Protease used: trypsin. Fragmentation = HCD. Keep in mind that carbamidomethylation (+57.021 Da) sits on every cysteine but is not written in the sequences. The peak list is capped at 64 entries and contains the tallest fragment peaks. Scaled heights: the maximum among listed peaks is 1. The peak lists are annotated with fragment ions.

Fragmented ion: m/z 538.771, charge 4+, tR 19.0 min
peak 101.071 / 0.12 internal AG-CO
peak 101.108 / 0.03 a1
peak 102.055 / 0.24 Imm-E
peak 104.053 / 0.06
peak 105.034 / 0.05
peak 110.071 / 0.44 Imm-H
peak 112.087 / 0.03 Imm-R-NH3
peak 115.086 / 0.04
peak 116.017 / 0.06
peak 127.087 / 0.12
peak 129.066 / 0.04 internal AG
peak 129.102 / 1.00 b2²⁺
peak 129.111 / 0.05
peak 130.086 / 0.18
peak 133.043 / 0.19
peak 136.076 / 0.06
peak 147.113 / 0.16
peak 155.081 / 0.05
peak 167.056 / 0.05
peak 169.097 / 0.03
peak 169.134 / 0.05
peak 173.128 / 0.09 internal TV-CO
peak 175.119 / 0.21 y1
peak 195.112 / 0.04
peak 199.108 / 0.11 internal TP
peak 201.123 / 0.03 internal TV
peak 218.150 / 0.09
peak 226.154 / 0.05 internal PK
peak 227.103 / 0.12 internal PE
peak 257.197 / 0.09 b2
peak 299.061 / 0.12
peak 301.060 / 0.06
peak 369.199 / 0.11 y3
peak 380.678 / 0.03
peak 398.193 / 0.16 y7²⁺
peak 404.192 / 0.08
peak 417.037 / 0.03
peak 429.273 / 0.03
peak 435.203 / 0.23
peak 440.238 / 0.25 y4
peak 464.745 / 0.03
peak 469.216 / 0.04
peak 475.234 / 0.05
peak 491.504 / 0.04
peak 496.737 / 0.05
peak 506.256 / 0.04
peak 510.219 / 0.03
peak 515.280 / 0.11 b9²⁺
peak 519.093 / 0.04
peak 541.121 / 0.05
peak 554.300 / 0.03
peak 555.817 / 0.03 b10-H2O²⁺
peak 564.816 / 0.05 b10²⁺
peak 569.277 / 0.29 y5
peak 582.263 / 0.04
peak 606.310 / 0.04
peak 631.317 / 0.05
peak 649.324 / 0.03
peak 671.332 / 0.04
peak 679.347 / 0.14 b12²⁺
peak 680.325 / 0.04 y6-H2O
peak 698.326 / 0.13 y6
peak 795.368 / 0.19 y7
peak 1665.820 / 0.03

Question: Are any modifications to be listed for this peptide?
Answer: No, nothing to report.

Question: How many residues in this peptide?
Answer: The peptide has 19 residues.

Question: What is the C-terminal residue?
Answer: Arginine, written R.

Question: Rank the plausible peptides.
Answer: KKSTPKEETVNDPEEAGHR
Conf.: confident, 99%

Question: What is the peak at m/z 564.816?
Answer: The peak at m/z 564.816 is b10²⁺: the first 10 residues (KKSTPKEETV), charge 2+.

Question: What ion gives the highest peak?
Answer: Identity of m/z 129.102: b2²⁺ - the first 2 residues (KK), charge 2+.

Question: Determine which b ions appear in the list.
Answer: b2, b9, b10 and b12.

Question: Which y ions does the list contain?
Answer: y1, y3, y4, y5, y6 and y7.